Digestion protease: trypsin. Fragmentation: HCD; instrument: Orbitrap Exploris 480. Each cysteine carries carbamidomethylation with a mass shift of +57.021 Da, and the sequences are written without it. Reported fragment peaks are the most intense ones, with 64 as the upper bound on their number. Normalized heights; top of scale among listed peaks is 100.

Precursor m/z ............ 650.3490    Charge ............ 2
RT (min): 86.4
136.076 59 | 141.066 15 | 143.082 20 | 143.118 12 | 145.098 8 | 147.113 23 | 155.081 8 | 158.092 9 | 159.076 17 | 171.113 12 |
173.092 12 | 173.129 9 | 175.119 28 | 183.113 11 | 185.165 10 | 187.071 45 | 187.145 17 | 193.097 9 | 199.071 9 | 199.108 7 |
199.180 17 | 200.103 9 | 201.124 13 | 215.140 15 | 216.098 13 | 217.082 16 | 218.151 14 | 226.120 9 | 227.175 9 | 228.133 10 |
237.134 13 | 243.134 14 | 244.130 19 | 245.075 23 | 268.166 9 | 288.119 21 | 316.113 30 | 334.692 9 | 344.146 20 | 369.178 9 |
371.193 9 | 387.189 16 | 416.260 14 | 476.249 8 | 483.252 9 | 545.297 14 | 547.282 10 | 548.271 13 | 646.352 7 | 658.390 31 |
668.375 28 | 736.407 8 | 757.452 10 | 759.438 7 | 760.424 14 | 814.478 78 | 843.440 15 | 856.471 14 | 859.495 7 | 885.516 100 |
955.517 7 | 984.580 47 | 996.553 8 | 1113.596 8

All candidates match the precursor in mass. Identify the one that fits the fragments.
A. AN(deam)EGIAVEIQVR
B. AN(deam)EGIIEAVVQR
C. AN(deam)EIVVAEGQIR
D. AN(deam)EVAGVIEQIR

(D)
Ion types: b and y; matched: 5 for A, 5 for B, 5 for C and 10 for D.

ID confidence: very high, 98%
Peak annotations:
- y1, 175.119
- y3, 416.260
- y4, 545.297
- y5, 658.390
- y6, 757.452
- y7, 814.478
- y8, 885.516
- y9, 984.580
- b2, 187.071
- b3, 316.113
- y1-NH3, 158.092
- a2, 159.076
- a3, 288.119
- int(VAG), 228.133
- int(N(deam)EV), 344.146
- int(IEQ), 371.193